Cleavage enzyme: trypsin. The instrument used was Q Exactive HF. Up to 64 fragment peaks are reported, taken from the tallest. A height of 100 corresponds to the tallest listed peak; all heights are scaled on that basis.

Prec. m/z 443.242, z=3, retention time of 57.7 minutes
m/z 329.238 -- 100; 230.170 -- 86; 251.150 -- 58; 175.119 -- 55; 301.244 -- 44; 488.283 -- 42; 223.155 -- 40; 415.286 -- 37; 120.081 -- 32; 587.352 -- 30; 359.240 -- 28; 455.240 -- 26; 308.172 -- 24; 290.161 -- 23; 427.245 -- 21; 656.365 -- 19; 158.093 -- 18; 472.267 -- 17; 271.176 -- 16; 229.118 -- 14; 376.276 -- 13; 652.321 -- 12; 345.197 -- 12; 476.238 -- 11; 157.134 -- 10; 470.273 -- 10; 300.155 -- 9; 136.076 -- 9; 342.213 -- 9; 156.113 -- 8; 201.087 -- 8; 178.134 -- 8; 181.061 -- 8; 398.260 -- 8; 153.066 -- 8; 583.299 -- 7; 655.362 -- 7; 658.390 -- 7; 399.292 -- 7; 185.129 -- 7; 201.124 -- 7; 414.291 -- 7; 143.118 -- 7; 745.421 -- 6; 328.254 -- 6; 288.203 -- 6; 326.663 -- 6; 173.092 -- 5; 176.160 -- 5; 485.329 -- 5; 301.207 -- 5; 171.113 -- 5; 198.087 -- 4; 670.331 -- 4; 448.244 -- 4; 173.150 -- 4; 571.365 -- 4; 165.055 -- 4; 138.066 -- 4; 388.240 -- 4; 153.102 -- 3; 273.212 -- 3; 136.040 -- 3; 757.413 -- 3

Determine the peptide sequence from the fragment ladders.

From precursor m/z 443.242 and charge 3+, the neutral mass comes to 1326.704 Da.

Series: y; read from: C-terminus; start: water plus a proton (19.018):
y1 175.119: +156.101 = R
y2 288.203: +113.084 = L/I
y3 359.240: +71.037 = A
y4 488.283: +129.043 = E
y5 587.352: +99.069 = V
y6 658.390: +71.038 = A
y7 745.421: +87.031 = S
From the end of the y ladder to the whole peptide (MH+): 582.29 = residues left unassigned

b ladder from the N-terminus, baseline proton = 1.007:
b2 251.150: +250.143 = a gap that could be H + L/I
b3 308.172: +57.022 = G
b4 455.240: +147.068 = F
b5 583.299: +128.059 = Q
b6 670.331: +87.032 = S

The steps fix <250.143>GFQSAVEALR, where a mass stands for residues that they leave open. L stands for leucine or isoleucine, which have the same mass.

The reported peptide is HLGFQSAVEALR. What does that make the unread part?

HL accounts for the 250.143 gap (calc. 250.143).
Whole peptide: calculated 1326.704 Da, measured 1326.704.

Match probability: 99%
Fragment annotation: imm. F (120.081), internal-LG-CO (143.118), internal-AL-CO (157.134), y1-NH3 (158.093), internal-LG (171.113), internal-EA-CO (173.092), y1 (175.119), internal-AL (185.129), internal-EA (201.087), internal-VE-CO (201.124), a2 (223.155), internal-VE (229.118), b2 (251.150), y2-NH3 (271.176), y2 (288.203), b3-H2O (290.161), internal-AVE (300.155), b3 (308.172), b6-H2O^2+ (326.663), y3-NH3 (342.213), y3 (359.240), a4 (427.245), b4 (455.240), y4-H2O (470.273), b9-H2O^2+ (476.238), y4 (488.283), b5 (583.299), y5 (587.352), b6-H2O (652.321), y6 (658.390), b6 (670.331), y7 (745.421)